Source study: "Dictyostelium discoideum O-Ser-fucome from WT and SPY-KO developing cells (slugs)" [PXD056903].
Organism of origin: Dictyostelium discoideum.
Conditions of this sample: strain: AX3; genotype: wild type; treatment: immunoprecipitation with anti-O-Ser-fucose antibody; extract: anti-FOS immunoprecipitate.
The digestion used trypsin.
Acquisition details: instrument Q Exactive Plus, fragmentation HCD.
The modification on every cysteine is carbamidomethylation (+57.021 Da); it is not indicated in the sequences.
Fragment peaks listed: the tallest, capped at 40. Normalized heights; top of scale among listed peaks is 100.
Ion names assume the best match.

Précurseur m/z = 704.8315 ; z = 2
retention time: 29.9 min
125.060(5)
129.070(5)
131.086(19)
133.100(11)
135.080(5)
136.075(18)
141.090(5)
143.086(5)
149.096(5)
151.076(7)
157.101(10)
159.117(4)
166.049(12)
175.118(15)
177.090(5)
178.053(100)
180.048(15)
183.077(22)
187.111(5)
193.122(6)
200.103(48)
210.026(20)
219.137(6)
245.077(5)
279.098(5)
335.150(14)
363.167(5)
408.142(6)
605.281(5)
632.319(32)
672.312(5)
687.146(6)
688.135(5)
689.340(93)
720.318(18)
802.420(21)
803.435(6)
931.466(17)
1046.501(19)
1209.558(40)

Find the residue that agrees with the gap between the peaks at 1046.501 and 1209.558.
The two peaks differ by 163.057; this matches tyrosine (Y), residue mass 163.063.

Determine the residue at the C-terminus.
R, arginine.

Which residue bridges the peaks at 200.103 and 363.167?
The spacing of 163.064 matches tyrosine (Y), whose residue mass is 163.063.

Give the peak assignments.
mz,ion
175.118,y1 +R
335.150,y2 +C
632.319,y5 +PSI
689.340,y6 +G
802.420,y7 +I
931.466,y8 +E
1046.501,y9 +D
1209.558,y10 +Y
605.281,y10^2
200.103,b2 +AQ
363.167,b3 +Y
720.318,b6 +DEI
672.312,y6-17
183.077,b2-17
245.077,int. DE
279.098,int. YD
408.142,int. YDE
136.075,imm Y

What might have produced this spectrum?
AQYDEIGPSICR - confident, 99%

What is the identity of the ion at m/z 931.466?
That peak, m/z 931.466, is y8: the last 8 residues (EIGPSICR), charge 1+.

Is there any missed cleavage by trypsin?
None present.